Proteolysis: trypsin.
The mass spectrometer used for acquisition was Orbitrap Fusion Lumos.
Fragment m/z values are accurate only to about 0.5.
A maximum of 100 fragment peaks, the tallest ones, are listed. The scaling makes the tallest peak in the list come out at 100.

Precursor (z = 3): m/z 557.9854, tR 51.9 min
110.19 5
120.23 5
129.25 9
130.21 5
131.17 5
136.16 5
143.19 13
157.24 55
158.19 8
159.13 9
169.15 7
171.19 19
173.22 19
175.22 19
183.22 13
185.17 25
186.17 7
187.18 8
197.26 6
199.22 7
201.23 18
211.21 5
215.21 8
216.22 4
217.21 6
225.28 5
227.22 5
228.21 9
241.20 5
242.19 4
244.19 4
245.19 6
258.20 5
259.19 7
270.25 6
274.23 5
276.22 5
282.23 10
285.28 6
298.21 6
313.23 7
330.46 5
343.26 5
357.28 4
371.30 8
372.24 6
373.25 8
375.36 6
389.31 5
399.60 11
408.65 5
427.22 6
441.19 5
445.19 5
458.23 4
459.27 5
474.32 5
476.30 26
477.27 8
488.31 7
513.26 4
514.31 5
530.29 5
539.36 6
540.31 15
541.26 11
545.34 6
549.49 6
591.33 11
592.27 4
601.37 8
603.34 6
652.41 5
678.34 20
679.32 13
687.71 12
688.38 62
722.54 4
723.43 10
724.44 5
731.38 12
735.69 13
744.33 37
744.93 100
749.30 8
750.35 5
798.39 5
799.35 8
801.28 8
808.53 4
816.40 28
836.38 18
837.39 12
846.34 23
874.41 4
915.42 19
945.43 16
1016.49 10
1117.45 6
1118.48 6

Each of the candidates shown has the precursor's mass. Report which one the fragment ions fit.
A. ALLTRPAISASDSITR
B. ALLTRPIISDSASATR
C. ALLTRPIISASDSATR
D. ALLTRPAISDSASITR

Option A. b and y ions matched in the spectrum: 19 for A, 14 for B, 13 for C and 17 for D.

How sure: very high, 99%
Peak labels: a2 or y1-H2O (157.24); y1 (175.22); b2 (185.17); y2-H2O (258.20); y2-NH3 (259.19); a3 (270.25); y2 (276.22); b3 (298.21); y3 (389.31); y4-H2O (458.23); y4 (476.30); y4 M+1 (477.27); y5 (591.33); y5 M+1 (592.27); b6 (652.41); y6 (678.34); y13 2+ (687.71); b7 (723.43); b7 M+1 (724.44); y7-H2O (731.38); y14 2+ (744.33); y7 (749.30); y7 M+1 (750.35); y8 (836.38); y8 M+1 (837.39)